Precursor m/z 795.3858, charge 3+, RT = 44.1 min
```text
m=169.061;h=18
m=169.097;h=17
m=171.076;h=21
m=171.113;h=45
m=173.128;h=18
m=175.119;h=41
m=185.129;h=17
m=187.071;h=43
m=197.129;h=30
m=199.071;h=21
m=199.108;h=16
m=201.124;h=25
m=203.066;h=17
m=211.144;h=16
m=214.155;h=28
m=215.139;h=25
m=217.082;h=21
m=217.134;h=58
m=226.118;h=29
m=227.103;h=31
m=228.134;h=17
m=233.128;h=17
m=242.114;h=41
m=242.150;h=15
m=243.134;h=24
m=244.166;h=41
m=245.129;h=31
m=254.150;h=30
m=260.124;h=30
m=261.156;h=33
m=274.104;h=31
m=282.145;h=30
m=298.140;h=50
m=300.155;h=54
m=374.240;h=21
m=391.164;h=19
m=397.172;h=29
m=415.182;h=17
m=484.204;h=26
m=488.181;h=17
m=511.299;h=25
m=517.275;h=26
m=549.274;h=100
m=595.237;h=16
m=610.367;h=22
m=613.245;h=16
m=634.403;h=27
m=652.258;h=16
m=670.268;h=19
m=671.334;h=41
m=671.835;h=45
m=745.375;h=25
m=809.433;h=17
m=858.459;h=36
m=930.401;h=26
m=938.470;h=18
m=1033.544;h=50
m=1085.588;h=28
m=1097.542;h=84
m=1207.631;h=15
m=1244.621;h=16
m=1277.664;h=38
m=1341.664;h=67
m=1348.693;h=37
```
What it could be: {"EGLDSEGIEIPFPQM(+15.99)DVHLNK": "very strong, 99%"}
Molecular formula: C104H162N26O36S; Precursor mass error: -0.4 ppm; Backbone bonds with an ion: 10 of 20; Precursor neutral mass: 2383.136 Da; Residues whose order the peaks leave open: E1-G2, S5-E9, P11-F12, P13-D16, N20-K21
Marked peaks:
```text
m=169.061;h=18 (b2-H2O)
m=169.097;h=17 (?)
m=171.076;h=21 (?)
m=171.113;h=45 (?)
m=173.128;h=18 (?)
m=175.119;h=41 (?)
m=185.129;h=17 (?)
m=187.071;h=43 (b2)
m=197.129;h=30 (?)
m=199.071;h=21 (?)
m=199.108;h=16 (?)
m=201.124;h=25 (?)
m=203.066;h=17 (?)
m=211.144;h=16 (?)
m=214.155;h=28 (?)
m=215.139;h=25 (?)
m=217.082;h=21 (?)
m=217.134;h=58 (?)
m=226.118;h=29 (?)
m=227.103;h=31 (?)
m=228.134;h=17 (?)
m=233.128;h=17 (?)
m=242.114;h=41 (?)
m=242.150;h=15 (?)
m=243.134;h=24 (?)
m=244.166;h=41 (?)
m=245.129;h=31 (?)
m=254.150;h=30 (?)
m=260.124;h=30 (?)
m=261.156;h=33 (y2)
m=274.104;h=31 (internal-SEG)
m=282.145;h=30 (b3-H2O)
m=298.140;h=50 (?)
m=300.155;h=54 (b3)
m=374.240;h=21 (y3)
m=391.164;h=19 (?)
m=397.172;h=29 (b4-H2O)
m=415.182;h=17 (b4)
m=484.204;h=26 (b5-H2O)
m=488.181;h=17 (internal-PQM(+15.99)D)
m=511.299;h=25 (y4)
m=517.275;h=26 (y9-CH4SO²⁺)
m=549.274;h=100 (y9²⁺)
m=595.237;h=16 (?)
m=610.367;h=22 (y5)
m=613.245;h=16 (b6-H2O)
m=634.403;h=27 (?)
m=652.258;h=16 (?)
m=670.268;h=19 (b7-H2O)
m=671.334;h=41 (y11²⁺)
m=671.835;h=45 (y11²⁺ M+1)
m=745.375;h=25 (?)
m=809.433;h=17 (?)
m=858.459;h=36 (?)
m=930.401;h=26 (b9)
m=938.470;h=18 (?)
m=1033.544;h=50 (y9-CH4SO)
m=1085.588;h=28 (?)
m=1097.542;h=84 (y9)
m=1207.631;h=15 (?)
m=1244.621;h=16 (?)
m=1277.664;h=38 (y11-CH4SO)
m=1341.664;h=67 (y11)
m=1348.693;h=37 (?)
```

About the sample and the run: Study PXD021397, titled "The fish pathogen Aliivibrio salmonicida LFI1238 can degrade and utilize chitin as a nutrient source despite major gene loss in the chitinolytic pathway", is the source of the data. The analysed material came from Aliivibrio salmonicida LFI1238. Conditions of this sample: strain: LFI1238; medium: minimal medium with 1% beta-chitin as sole carbon source; time: mid-exponential phase. Protein digestion was performed with trypsin. Measured on Q Exactive (HCD).